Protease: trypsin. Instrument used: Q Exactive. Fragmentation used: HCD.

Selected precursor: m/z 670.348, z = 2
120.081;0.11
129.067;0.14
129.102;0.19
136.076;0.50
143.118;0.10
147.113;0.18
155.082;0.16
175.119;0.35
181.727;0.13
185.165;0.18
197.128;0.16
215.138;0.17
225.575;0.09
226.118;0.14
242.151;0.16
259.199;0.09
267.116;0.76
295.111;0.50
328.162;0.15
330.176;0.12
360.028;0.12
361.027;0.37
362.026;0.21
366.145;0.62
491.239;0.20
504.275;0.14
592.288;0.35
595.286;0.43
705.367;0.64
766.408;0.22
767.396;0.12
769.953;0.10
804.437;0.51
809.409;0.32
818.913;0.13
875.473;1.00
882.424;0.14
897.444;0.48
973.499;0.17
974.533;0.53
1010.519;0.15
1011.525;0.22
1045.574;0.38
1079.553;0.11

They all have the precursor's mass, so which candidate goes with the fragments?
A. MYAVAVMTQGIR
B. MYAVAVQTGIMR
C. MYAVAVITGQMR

MYAVAVITGQMR, candidate C.

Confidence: firm, 99%
Peak labels: immonium Y at 136.076, y1 at 175.119, int. IT-H2O at 197.128, int. IT at 215.138, int. AVA at 242.151, a2 at 267.116, b2 at 295.111, b3 at 366.145, y4 at 491.239, y5 at 592.288, y6 at 705.367, y7 at 804.437, y8 at 875.473, y9 at 974.533, y10 at 1045.574